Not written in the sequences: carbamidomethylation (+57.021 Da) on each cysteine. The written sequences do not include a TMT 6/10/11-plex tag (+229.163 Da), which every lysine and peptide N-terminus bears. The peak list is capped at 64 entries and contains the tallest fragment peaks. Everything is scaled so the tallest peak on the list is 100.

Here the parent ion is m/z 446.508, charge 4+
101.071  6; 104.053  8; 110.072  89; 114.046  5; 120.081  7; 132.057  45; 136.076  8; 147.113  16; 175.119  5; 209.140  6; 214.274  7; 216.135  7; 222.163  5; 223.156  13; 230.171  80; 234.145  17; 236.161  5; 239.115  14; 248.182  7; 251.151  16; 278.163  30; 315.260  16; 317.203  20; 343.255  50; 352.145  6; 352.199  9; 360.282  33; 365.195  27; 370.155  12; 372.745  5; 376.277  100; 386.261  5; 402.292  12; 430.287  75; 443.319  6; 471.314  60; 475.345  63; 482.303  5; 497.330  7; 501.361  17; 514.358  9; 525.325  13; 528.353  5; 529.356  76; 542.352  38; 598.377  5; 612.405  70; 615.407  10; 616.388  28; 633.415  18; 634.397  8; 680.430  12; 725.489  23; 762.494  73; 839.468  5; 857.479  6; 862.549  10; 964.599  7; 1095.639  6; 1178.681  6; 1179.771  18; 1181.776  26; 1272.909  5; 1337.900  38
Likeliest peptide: LQAMM(+15.99)THLHVK, low / LQAM(+15.99)MTHLHVK, very low
From protein: Forkhead box protein P1 (FOXP1, Q9H334); Protein's organism: Homo sapiens; Neutral mass: 1782.003 Da
Ions assigned (top candidate):
376.277	y1
475.345	y2
612.405	y3
725.489	y4
862.549	y5
482.303	y6²⁺
343.255	b1
471.314	b2
542.352	b3
525.325	b3-NH3
857.479	b6-CH4SO
315.260	a1
443.319	a2
514.358	a3
352.199	int. THL
101.071	imm Q
104.053	imm M
110.072	imm H
230.171	intact tag

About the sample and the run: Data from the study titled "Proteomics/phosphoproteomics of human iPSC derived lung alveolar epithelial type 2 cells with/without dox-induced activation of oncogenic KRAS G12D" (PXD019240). Material from Homo sapiens was analysed. Sample details: strain: iPSC line with NKX2-1 GFP and SFTPC tdTomato reporters; material: iPSC-derived alveolar epithelial type 2 cells; genotype: doxycycline-inducible KRAS G12D in AAVS1; extract: whole proteome; tmt mix: doxycycline vs vehicle. The digestion used trypsin. Spectra were acquired on Q Exactive HF-X. Multiply charged fragments may be listed at their singly charged m/z, since the data were charge-deconvoluted.